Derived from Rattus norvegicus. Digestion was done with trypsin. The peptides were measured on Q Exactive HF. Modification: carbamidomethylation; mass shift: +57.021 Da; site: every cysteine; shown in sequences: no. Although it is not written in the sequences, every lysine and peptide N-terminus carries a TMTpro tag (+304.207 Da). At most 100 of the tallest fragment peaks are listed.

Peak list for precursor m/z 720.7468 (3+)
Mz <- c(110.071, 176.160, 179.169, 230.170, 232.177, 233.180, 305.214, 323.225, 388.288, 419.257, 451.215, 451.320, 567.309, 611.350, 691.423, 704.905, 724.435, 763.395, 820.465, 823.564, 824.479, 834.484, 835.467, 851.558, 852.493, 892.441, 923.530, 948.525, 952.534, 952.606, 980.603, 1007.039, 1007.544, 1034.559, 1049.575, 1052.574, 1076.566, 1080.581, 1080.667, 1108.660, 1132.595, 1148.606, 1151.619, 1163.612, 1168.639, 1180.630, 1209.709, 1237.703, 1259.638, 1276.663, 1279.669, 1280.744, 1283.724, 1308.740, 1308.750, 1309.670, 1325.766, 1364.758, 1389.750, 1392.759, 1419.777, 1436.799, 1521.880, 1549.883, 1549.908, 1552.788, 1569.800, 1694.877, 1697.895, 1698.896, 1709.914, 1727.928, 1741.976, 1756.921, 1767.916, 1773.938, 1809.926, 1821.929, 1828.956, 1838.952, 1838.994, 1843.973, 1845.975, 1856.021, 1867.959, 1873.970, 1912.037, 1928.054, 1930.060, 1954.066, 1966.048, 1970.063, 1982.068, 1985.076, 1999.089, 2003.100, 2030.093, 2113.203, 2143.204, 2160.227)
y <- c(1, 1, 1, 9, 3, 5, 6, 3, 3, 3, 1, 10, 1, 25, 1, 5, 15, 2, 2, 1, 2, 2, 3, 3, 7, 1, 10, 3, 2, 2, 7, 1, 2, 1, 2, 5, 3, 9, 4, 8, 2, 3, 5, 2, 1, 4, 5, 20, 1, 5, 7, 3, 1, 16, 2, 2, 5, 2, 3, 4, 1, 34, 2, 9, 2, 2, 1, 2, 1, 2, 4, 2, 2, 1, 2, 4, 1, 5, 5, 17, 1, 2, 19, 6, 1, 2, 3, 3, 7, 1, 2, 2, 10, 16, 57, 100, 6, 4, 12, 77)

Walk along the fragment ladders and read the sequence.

For the precursor at m/z 720.7468 in charge state 3+, the neutral mass is 2159.219 Da.

The y-ion series, read from the C-terminus, with a start of 19.018 (water plus a proton):
y1 451.320: +432.302 = K(+304.21)
y2 611.350: +160.030 = C(+57.02)
y3 724.435: +113.085 = L/I
y4 852.493: +128.058 = Q
y5 923.530: +71.037 = A
y6 1052.574: +129.044 = E
y7 1180.630: +128.056 = Q
y8 1309.670: +129.040 = E
y9 1741.976: +432.306 = K(+304.21)
Beyond the last y ion, up to the whole peptide (MH+): 418.25 = N with the terminal +304.21

b series | from N-terminus | start H+ (1.007):
b1 419.257: +418.250 = N with the terminal +304.21
b2 851.558: +432.301 = K(+304.21)
b3 980.603: +129.045 = E
b4 1108.660: +128.057 = Q
b5 1237.703: +129.043 = E
b6 1308.740: +71.037 = A
b7 1436.799: +128.059 = Q
b8 1549.883: +113.084 = L/I
b9 1709.914: +160.031 = C(+57.02)
From the final b ion to the whole peptide (MH+ minus water): 432.30 = K(+304.21)

The matched sequence, NKEQEAQICK, has a theoretical mass of 2159.219 Da. The mass differences alone cannot distinguish L from I.

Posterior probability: 99%
Peak annotations:
| m/z | ion |
|---|---|
| 305.214 | intact tag |
| 419.257 | b1 |
| 451.320 | y1 |
| 611.350 | y2 |
| 724.435 | y3 |
| 823.564 | a2 |
| 834.484 | y4-18 |
| 835.467 | y4-17 |
| 851.558 | b2 |
| 852.493 | y4 |
| 923.530 | y5 |
| 952.606 | a3 |
| 980.603 | b3 |
| 1034.559 | y6-18 |
| 1052.574 | y6 |
| 1080.667 | a4 |
| 1108.660 | b4 |
| 1163.612 | y7-17 |
| 1180.630 | y7 |
| 1209.709 | a5 |
| 1237.703 | b5 |
| 1280.744 | a6 |
| 1308.740 | b6 |
| 1309.670 | y8 |
| 1419.777 | b7-17 |
| 1436.799 | b7 |
| 1521.880 | a8 |
| 1549.883 | b8 |
| 1709.914 | b9 |
| 1741.976 | y9 |
| 2160.227 | prec |